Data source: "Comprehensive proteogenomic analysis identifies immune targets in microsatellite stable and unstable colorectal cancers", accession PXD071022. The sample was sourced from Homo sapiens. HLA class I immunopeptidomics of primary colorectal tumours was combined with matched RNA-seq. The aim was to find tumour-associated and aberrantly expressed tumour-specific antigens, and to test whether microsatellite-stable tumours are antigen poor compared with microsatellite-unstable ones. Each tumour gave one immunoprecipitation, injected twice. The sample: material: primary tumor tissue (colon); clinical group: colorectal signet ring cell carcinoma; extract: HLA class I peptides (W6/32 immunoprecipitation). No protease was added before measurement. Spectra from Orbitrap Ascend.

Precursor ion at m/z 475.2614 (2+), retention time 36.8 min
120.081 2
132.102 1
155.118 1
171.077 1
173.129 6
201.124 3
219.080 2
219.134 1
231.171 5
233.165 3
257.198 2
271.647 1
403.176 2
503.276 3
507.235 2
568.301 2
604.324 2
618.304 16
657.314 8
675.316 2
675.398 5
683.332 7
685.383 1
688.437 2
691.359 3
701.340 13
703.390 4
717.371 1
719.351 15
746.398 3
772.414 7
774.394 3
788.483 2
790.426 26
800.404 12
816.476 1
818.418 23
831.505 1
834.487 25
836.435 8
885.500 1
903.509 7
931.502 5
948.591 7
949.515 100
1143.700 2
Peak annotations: 132.102 = y1, 231.171 = y2, 834.487 = y7, 403.176 = b3, 618.304 = b5, 719.351 = b6, 818.418 = b7, 816.476 = y7-H2O, 701.340 = b6-H2O, 800.404 = b7-H2O, 219.080 = a2, 691.359 = a6, 790.426 = a7, 949.515 = p, 503.276 = internal MRSK
Top hit: DMRSKTVL
How sure: 99%
Modifications: none; Monoisotopic mass: 948.5063 Da; Mass error: +2.1 ppm; Explained intensity: 70%; Organism: Homo sapiens; Precursor neutral mass: 948.508 Da